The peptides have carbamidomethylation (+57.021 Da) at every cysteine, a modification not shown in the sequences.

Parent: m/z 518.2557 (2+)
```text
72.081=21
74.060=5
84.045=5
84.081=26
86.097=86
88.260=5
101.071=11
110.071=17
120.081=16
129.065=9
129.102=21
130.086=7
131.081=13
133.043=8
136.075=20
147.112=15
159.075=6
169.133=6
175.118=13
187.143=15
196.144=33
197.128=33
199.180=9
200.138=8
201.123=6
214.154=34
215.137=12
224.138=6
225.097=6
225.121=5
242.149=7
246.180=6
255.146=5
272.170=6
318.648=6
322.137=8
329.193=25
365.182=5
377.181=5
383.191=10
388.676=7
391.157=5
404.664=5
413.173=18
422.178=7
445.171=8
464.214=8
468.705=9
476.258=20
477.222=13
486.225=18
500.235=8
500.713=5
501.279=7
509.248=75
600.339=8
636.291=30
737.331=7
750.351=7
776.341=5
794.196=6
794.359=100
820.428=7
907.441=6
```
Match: QIGTCFGPR
Match probability: 0.99
Molecular formula: C44H70N14O13S
Calculated monoisotopic mass: 1034.4967 Da
Precursor error: +0.1 ppm
Bond coverage: 8 of 8
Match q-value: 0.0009
Stretches of unproven order: none
Fragment assignments:
```text
72.081=21 "n/a"
74.060=5 "T immonium"
84.045=5 "Q-NH3 immonium"
84.081=26 "n/a"
86.097=86 "L/I immonium"
88.260=5 "n/a"
101.071=11 "a1"
110.071=17 "n/a"
120.081=16 "F immonium"
129.065=9 "n/a"
129.102=21 "n/a"
130.086=7 "n/a"
131.081=13 "internal GT-CO"
133.043=8 "C(cam) immonium"
136.075=20 "n/a"
147.112=15 "n/a"
159.075=6 "internal GT"
169.133=6 "n/a"
175.118=13 "y1"
187.143=15 "n/a"
196.144=33 "n/a"
197.128=33 "n/a"
199.180=9 "n/a"
200.138=8 "n/a"
201.123=6 "n/a"
214.154=34 "a2"
215.137=12 "n/a"
224.138=6 "b2-H2O"
225.097=6 "n/a"
225.121=5 "b2-NH3"
242.149=7 "b2"
246.180=6 "n/a"
255.146=5 "y2-NH3"
272.170=6 "y2"
318.648=6 "y5++"
322.137=8 "n/a"
329.193=25 "y3"
365.182=5 "n/a"
377.181=5 "n/a"
383.191=10 "b4-NH3"
388.676=7 "y7-H2O++"
391.157=5 "n/a"
404.664=5 "n/a"
413.173=18 "n/a"
422.178=7 "n/a"
445.171=8 "n/a"
464.214=8 "n/a"
468.705=9 "n/a"
476.258=20 "y4"
477.222=13 "n/a"
486.225=18 "n/a"
500.235=8 "n/a"
500.713=5 "n/a"
501.279=7 "n/a"
509.248=75 "precursor-H2O++"
600.339=8 "n/a"
636.291=30 "y5"
737.331=7 "y6"
750.351=7 "n/a"
776.341=5 "y7-H2O"
794.196=6 "n/a"
794.359=100 "y7"
820.428=7 "n/a"
907.441=6 "y8"
```

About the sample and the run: The peptides result from digestion with trypsin. The measurements used Q Exactive HF as the mass spectrometer and HCD for fragmentation.